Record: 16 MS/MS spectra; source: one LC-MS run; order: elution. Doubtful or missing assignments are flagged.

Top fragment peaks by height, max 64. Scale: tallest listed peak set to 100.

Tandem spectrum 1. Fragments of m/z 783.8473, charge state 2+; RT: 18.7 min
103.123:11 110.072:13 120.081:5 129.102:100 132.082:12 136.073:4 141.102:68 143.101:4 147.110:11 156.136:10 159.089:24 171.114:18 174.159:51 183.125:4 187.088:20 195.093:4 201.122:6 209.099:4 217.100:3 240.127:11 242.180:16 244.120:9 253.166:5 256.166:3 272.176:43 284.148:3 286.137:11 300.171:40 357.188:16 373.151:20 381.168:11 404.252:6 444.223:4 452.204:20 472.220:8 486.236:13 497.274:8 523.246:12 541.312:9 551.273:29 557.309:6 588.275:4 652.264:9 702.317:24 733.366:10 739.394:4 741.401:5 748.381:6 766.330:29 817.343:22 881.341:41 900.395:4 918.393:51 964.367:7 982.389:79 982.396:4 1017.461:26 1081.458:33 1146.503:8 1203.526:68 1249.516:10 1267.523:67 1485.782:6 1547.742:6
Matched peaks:
  982.389 y8
  1203.526 y11-64
  1267.523 y11
  918.393 y8-64
  272.176 a2
  881.341 y7
  300.171 b2
  1081.458 y9
  1017.461 y9-64
  159.089 imm. W
  817.343 y7-64
  373.151 int. WGE
  357.188 b3
  486.236 b4
  286.137 int. GEV
  1249.516 y11-18
  1146.503 y10-64
  472.220 int. WGEV
Proposed sequence: LWGEVTENDSM[Oxidation]NR
ID confidence: outside chance
Other contenders: LWGEVTN[Deamidated]NESM[Oxidation]NR, outside chance; LWGEVTNN[Deamidated]ESM[Oxidation]NR, outside chance

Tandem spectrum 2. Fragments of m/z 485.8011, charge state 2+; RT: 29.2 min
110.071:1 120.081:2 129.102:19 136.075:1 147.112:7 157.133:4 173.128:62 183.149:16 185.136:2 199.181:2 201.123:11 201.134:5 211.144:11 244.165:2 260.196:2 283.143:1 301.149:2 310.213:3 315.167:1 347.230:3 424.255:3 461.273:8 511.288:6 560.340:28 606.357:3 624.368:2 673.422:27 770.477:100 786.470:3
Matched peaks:
  770.477 y7
  173.128 a2
  560.340 y5
  673.422 y6
  129.102 y1-18
  183.149 int. PL-28
  201.123 b2
  211.144 int. PL
  461.273 y4
  147.112 y1
  511.288 int. PLVNS
  310.213 int. VPL
  347.230 y3
  424.255 int. PLVN
  606.357 b6-18
  260.196 y2
  624.368 b6
  301.149 int. VNS
  315.167 int. NSL
Proposed sequence: TVPLVNSLK
ID confidence: secure
Other contenders: n/a
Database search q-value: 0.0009; Order not shown by the fragments: T1-V2

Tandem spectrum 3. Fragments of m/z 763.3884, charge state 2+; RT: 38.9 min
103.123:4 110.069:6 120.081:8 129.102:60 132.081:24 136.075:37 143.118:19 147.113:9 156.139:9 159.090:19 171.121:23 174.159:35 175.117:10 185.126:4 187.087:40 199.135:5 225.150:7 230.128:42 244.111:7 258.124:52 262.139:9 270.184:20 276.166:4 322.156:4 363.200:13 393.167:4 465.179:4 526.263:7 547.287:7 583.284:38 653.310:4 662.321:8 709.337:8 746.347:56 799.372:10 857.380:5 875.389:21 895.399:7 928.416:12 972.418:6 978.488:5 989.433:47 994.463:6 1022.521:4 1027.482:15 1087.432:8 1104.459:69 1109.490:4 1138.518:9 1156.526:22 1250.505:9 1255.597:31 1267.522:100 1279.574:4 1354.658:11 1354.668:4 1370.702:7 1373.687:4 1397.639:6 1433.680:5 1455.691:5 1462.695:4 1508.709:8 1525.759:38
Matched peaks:
  129.102 y1-18
  1255.597 y10
  1156.526 y9
  270.184 b3
  159.090 imm. W
  143.118 a2
  1027.482 y8
  928.416 y7
  799.372 y6
  147.113 y1
  262.139 y2
  1138.518 y9-18
  547.287 y4
  978.488 b9
  1354.668 y11
Proposed sequence: GIVVEVEHDWVDK via the M+1 peak
ID confidence: secure
Other contenders: n/a
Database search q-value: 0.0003; Order not shown by the fragments: G1-I2, H8-D9, W10-V11

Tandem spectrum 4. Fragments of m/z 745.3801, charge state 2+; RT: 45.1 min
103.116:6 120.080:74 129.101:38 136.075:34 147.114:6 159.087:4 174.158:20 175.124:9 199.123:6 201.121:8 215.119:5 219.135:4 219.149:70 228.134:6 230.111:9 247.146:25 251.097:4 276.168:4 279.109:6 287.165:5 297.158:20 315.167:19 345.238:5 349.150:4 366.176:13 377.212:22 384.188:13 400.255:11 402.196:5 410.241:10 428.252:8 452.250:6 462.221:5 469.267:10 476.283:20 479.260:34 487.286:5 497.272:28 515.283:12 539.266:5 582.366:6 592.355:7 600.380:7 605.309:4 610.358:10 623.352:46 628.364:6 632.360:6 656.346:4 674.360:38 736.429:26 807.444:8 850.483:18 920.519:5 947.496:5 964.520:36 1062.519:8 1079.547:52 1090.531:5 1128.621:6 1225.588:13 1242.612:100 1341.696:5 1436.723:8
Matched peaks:
  1242.612 y10
  120.080 imm. F
  219.149 a2
  1079.547 y9
  623.352 y5
  964.520 y8
  136.075 imm. Y
  736.429 y6
  247.146 b2
  377.212 y3
  476.283 y4
  850.483 y7
  1225.588 y10-17
  1062.519 y9-17
  228.134 int. NL
  1341.696 y11
  947.496 y8-17
  276.168 y2
Proposed sequence: FVYDNNLFVTTR via the M+1 peak
ID confidence: secure
Other contenders: n/a
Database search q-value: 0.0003; Order not shown by the fragments: T11-R12

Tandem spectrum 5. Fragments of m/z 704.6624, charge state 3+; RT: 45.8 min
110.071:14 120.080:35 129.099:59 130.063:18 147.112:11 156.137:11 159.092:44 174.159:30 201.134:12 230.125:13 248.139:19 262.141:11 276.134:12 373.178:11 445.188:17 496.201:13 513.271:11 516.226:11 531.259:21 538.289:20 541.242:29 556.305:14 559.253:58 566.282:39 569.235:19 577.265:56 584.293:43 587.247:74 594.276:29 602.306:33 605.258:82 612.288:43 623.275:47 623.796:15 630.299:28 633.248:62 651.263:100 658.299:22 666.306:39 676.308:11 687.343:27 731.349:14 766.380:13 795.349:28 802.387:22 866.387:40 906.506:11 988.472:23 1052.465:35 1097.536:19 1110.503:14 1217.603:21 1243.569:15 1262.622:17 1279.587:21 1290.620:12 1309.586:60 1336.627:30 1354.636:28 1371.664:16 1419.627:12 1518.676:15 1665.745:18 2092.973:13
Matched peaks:
  120.080 imm. F
  1665.745 y14
  1518.676 y13
  110.071 imm. H
  1110.503 y9
  262.141 y2
  147.112 y1
Proposed sequence: QGFLFVDGHDFTQEEVDK via the M+1 peak
ID confidence: favoured
Other contenders: n/a

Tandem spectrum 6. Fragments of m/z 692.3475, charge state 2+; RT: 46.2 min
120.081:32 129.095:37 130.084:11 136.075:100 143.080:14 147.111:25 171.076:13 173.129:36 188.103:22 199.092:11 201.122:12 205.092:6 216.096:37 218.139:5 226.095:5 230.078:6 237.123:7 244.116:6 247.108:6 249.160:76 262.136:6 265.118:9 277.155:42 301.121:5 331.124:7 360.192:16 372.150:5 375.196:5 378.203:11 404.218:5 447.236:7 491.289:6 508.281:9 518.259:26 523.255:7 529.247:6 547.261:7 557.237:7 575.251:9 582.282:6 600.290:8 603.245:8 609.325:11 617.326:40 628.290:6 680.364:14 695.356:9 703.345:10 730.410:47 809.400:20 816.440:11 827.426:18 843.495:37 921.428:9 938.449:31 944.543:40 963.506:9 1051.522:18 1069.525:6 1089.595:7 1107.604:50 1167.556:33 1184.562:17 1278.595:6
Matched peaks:
  173.129 a2
  120.081 imm. F
  938.449 y8-17
  147.111 y1
  809.400 y7-18
  1051.522 y9-18
  827.426 y7
  680.364 y6
  201.122 b2
  609.325 y5
  130.084 y1-17
  1069.525 y9
  262.136 y2
Proposed sequence: SLNNQFASFIDK
ID confidence: probable
Other contenders: n/a
Order not shown by the fragments: S1-L2, N4-Q5, S8-I10

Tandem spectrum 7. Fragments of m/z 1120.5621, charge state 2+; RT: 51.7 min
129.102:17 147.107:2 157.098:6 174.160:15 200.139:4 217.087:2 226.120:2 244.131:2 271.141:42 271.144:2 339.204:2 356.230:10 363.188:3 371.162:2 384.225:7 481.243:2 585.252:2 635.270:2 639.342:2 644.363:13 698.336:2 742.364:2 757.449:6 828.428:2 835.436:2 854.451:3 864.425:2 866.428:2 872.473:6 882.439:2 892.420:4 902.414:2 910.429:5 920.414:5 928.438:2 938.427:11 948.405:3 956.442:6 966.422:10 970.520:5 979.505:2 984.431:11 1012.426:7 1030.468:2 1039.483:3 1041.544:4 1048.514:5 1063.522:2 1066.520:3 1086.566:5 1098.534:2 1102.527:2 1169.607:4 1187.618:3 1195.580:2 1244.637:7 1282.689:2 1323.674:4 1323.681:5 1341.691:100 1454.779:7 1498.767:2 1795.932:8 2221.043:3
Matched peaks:
  1795.932 y18
  1169.607 y12
  1041.544 y11
  1282.689 y13
  828.428 y8
  1498.767 y15
  882.439 y9-17
  742.364 b7
Proposed sequence: SELDPSLSEIQAAASSAVTAHR
ID confidence: probable
Other contenders: n/a
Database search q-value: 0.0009; Order not shown by the fragments: S1-D4, P5-L7, S8-E9, S15-R22

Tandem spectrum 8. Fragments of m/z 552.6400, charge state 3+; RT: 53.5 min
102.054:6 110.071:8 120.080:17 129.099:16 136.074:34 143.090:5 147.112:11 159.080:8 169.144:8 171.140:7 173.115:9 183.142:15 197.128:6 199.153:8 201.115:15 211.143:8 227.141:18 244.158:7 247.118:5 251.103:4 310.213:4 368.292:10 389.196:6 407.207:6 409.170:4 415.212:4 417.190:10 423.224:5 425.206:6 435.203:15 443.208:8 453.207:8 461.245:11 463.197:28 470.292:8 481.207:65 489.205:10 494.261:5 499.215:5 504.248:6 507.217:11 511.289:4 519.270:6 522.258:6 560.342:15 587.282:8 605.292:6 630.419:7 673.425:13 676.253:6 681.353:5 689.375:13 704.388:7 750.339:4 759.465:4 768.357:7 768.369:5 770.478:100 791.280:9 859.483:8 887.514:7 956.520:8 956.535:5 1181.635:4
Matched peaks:
  770.478 y7
  136.074 imm. Y
  560.342 y5
  673.425 y6
  147.112 y1
  768.357 b7-18
  522.258 b5
  504.248 b5-18
  494.261 a5
  511.289 int. PLVNS
  409.170 b4
  251.103 b2
  310.213 int. VPL
Proposed sequence: YSGTLYTVPLVNSLK via the M+1 peak
ID confidence: secure
Other contenders: n/a
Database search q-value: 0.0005; Order not shown by the fragments: Y1-S2, G3-T4, Y6-V8, V11-L14

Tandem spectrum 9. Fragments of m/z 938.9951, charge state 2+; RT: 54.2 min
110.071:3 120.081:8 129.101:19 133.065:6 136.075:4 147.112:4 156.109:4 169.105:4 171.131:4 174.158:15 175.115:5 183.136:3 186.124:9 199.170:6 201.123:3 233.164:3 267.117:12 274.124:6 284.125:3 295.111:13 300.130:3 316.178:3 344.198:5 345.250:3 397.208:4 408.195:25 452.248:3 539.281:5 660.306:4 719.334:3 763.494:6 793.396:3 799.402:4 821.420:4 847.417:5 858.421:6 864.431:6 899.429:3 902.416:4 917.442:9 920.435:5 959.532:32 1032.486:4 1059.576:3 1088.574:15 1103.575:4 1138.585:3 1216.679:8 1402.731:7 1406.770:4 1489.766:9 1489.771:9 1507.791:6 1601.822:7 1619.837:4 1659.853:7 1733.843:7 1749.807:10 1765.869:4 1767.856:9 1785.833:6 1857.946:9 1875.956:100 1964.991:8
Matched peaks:
  1875.956 prec
  959.532 y8
  1088.574 y9
  1489.766 y13
  917.442 b9
  1216.679 y10
  120.081 imm. F
  1659.853 y15
  1402.731 y12
  274.124 b3
  821.420 y15-18^2
  660.306 b7
  899.429 b9-18
Proposed sequence: CLGLSGEKEPEIFNAIR via the M+1 peak
ID confidence: probable
Other contenders: n/a
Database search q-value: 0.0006; Order not shown by the fragments: C1-L2, G6-E7, P10-R17

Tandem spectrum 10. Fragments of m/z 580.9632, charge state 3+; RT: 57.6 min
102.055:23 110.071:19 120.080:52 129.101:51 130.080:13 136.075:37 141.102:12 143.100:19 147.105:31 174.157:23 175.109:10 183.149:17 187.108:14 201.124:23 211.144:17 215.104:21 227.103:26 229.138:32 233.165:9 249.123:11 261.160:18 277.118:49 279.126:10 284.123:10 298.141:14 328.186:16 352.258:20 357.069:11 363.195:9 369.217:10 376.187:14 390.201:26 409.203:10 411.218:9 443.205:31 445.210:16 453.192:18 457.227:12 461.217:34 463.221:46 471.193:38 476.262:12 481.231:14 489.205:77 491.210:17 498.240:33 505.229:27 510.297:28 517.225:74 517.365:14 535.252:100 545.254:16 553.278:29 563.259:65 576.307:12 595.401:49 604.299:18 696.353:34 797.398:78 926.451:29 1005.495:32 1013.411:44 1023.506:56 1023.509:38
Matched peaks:
  797.398 y7
  1023.506 y9
  120.080 imm. F
  129.101 y1-18
  136.075 imm. Y
  696.353 y6
  1005.495 y9-18
  926.451 y8
  510.297 y4
  505.229 int. DIFE
  390.201 y7-18^2
  102.055 imm. E
  215.104 b2
  604.299 b5
  328.186 b3
  187.108 a2
  376.187 int. DIF
  576.307 a5
Proposed sequence: VDIFEIPETGEYSIK via the M+1 peak
ID confidence: secure
Other contenders: n/a
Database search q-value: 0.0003; Order not shown by the fragments: V1-D2, F4-E5, G10-E11, Y12-K15

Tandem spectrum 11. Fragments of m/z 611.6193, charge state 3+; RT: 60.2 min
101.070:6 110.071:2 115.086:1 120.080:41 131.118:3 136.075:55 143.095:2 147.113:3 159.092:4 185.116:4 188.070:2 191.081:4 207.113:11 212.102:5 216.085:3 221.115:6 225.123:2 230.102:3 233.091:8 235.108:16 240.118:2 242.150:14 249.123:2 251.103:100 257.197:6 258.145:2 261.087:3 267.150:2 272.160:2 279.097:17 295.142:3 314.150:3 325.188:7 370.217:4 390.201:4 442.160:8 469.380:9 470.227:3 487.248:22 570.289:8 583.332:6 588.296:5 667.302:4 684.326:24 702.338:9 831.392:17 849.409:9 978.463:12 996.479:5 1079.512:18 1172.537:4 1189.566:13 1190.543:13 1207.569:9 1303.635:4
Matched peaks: none
Proposed sequence: no peptide assigned

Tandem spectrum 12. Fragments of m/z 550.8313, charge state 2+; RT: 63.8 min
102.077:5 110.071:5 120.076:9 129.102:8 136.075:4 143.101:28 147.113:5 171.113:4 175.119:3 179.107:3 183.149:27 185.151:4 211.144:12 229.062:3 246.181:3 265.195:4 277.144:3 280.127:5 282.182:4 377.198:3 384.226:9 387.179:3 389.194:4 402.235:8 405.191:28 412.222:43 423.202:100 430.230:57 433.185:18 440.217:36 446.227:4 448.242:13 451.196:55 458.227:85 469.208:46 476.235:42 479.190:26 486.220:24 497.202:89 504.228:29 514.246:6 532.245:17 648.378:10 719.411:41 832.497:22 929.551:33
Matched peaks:
  719.411 y7
  929.551 y9
  832.497 y8
  648.378 y6
  129.102 y1-18
  147.113 y1
  171.113 b2
  246.181 y2
Proposed sequence: GIPLASIVCVK via the M+1 peak
ID confidence: probable
Other contenders: n/a
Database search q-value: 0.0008; Order not shown by the fragments: G1-I2, S6-C9

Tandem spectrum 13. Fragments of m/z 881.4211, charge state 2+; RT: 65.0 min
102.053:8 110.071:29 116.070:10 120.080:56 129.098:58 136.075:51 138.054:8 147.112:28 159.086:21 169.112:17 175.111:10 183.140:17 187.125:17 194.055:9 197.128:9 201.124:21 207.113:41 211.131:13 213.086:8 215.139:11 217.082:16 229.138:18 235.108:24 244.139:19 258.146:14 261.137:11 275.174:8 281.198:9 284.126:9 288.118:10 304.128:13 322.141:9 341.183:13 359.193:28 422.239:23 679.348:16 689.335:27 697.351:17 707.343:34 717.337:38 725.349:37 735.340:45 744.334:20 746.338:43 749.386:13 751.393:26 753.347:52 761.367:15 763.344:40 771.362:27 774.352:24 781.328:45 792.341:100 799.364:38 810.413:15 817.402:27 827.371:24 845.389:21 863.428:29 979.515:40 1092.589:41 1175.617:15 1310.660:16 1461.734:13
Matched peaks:
  120.080 imm. F
  1092.589 y9
  207.113 a2
  979.515 y8
  147.112 y1
  751.393 y6
  235.108 b2
  422.239 y3
  1310.660 y11
  258.146 y2-17
  304.128 b3-18
  288.118 int. SEA
  322.141 b3
  275.174 y2
  102.053 imm. E
Proposed sequence: SFSEAM[Oxidation]LDLDTLFQK via the M+1 peak
ID confidence: secure
Other contenders: n/a
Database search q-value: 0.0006; Order not shown by the fragments: S1-F2, A5-M6, D8-L9, D10-L12

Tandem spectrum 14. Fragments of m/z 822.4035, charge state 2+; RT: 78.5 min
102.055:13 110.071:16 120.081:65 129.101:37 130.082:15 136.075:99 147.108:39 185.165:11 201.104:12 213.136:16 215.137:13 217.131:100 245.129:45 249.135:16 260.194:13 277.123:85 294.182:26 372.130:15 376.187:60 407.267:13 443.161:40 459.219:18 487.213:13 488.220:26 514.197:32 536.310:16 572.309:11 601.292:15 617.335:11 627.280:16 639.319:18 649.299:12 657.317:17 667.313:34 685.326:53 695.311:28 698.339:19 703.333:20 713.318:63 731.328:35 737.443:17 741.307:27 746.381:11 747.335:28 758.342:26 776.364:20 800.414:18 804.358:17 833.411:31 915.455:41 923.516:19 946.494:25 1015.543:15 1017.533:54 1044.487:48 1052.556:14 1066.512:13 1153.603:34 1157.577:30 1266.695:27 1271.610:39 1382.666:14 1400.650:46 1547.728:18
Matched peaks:
  1017.533 y10
  443.161 b4
  514.197 b5
  833.411 y8
  946.494 y9
  627.280 b6
  102.055 imm. E
  746.381 y7
  617.335 y6
Proposed sequence: Q[Ammonia-loss]MEAAIALSESALNGR
ID confidence: outside chance
Other contenders: n/a

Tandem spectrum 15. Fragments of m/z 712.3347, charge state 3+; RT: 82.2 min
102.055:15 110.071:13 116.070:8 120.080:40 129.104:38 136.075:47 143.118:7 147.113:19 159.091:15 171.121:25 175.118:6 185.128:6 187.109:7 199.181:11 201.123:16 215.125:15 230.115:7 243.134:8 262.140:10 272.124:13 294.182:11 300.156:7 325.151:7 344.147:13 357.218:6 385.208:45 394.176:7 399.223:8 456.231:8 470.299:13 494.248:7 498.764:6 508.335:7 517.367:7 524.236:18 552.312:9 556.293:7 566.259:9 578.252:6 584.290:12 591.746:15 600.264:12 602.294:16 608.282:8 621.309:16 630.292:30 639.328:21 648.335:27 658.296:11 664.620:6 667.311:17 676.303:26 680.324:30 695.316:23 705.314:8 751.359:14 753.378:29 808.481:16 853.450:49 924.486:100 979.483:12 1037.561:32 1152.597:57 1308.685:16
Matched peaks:
  136.075 imm. Y
  120.080 imm. F
  129.104 y1-18
  680.324 y6
  147.113 y1
  524.236 y4
  102.055 imm. E
  751.359 y7
  979.483 y9
  262.140 y2
  705.314 b6
Proposed sequence: FDVDEVLYSSDLAGVFDDK via the M+1 peak
ID confidence: probable
Other contenders: n/a
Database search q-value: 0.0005; Order not shown by the fragments: F1-V6, L7-S10, D11-L12, G14-V15, F16-D17

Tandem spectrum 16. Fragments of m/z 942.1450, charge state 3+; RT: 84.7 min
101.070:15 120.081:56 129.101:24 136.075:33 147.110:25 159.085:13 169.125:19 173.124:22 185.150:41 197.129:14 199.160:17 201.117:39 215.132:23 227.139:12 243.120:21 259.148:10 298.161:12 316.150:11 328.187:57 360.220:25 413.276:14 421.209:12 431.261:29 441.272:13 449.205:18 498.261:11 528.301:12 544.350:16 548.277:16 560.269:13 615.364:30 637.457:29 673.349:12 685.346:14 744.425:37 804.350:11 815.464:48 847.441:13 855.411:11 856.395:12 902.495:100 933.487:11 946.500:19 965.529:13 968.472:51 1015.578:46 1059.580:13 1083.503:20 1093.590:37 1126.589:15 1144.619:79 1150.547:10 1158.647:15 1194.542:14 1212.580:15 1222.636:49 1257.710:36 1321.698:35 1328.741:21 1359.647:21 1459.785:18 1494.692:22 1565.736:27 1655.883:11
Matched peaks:
  902.495 y9
  1144.619 y11
  328.187 b3
  120.081 imm. F
  815.464 y8
  1015.578 y10
  744.425 y7
  1257.710 y12
  136.075 imm. Y
  431.261 y4
  1565.736 b15
  360.220 y3
  129.101 y1-18
  1494.692 b14
  1328.741 y13
  544.350 y5
  101.070 imm. Q
  413.276 a4
  441.272 b4
  421.209 int. ISYG
  673.349 b6-18
  528.301 b5
  316.150 int. DIS
Proposed sequence: IVDISYGGENGFNQAIELSAEALANVK via the M+2 peak
ID confidence: probable
Other contenders: IVDISYGGEN[Deamidated]GFNQAIELSAEALANVK via the M+1 peak, outside chance
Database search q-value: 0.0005; Order not shown by the fragments: I1-D3, Y6-Q14, E21-A22, N25-K27

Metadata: The sample was digested using trypsin.